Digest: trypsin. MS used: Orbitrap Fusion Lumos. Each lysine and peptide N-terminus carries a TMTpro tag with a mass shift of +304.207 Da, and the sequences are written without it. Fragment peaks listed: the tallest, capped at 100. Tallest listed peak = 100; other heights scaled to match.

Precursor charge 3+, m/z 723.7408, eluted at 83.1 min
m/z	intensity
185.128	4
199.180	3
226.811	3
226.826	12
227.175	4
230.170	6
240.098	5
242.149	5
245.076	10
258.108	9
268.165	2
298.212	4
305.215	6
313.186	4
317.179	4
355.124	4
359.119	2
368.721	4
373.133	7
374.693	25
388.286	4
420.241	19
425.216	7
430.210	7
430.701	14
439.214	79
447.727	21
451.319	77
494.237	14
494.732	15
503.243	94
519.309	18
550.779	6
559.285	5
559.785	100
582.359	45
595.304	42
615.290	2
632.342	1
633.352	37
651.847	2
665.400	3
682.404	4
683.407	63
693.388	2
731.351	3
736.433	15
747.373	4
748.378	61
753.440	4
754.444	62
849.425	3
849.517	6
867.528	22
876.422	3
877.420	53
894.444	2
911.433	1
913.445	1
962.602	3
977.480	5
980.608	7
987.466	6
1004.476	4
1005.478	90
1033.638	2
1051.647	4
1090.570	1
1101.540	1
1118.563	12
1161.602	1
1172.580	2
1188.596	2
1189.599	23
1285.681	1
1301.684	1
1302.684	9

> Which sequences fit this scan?
DVNDEQLALIATMK [99%]

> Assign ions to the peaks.
m/z 451.32: y1+
m/z 582.36: y2+
m/z 683.41: y3+
m/z 754.44: y4+
m/z 867.53: y5+
m/z 980.61: y6+
m/z 1051.65: y7+
m/z 420.24: b1+
m/z 519.31: b2+
m/z 633.35: b3+
m/z 748.38: b4+
m/z 877.42: b5+
m/z 1005.48: b6+
m/z 1118.56: b7+
m/z 1189.60: b8+
m/z 1302.68: b9+
m/z 665.40: y3-H2O+
m/z 736.43: y4-H2O+
m/z 368.72: y4-H2O++
m/z 849.52: y5-H2O+
m/z 962.60: y6-H2O+
m/z 1033.64: y7-H2O+
m/z 731.35: b4-NH3+
m/z 987.47: b6-H2O+
m/z 1101.54: b7-NH3+
m/z 1172.58: b8-NH3+
m/z 849.43: a5+
m/z 977.48: a6+
m/z 1090.57: a7+
m/z 1161.60: a8+
m/z 185.13: int LA
m/z 199.18: int LI-CO
m/z 227.18: int LI
m/z 240.10: int EQ-H2O
m/z 242.15: int QL
m/z 245.08: int DE
m/z 258.11: int EQ
m/z 298.21: int LAL
m/z 313.19: int QLA
m/z 355.12: int DEQ-H2O
m/z 359.12: int NDE
m/z 373.13: int DEQ
m/z 305.22: cleaved tag

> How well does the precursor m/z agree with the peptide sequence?
Calculated m/z 723.7409 implies an error of -0.1 ppm.

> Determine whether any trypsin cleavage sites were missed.
None present.